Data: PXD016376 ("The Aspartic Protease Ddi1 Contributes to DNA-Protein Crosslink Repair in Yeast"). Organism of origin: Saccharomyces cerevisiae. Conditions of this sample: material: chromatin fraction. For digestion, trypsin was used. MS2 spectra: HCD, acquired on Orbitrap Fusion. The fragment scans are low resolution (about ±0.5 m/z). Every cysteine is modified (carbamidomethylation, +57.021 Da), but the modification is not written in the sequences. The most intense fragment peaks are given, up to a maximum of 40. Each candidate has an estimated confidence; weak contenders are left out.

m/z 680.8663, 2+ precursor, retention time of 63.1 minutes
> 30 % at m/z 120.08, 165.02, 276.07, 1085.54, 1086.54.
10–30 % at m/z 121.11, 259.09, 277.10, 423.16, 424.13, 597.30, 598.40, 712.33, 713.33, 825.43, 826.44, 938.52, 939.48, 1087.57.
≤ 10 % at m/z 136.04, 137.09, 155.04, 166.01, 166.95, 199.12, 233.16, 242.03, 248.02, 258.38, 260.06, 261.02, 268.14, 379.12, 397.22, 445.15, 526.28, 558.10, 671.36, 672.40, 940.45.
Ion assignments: y_1 +K[+8.0142] 155.04 | y_2 +L 268.14 | y_3 +E 397.22 | y_4 +E 526.28 | y_5 +A 597.30 | y_6 +D 712.33 | y_7 +I 825.43 | y_8 +L 938.52 | y_9 +F 1085.54 | b_2 +FQ 276.07 | b_3 +F 423.16 | y_3-18 379.12 | b_2-17 259.09 | a_2 248.02 | y_6 13C 713.33 | y_7 13C 826.44
First choice: FQFLIDAEELK[+8.0142]
How sure: almost certain, 99%
Mods: a heavy SILAC label on K11; Formula: C58[13C]6H97N11[15N]2O19; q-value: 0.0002; Protein: Protein SCP160 (SCP160, P06105); Location: 338-348; Neutral mass: 1359.718 Da; Order not shown by the fragments: F1-Q2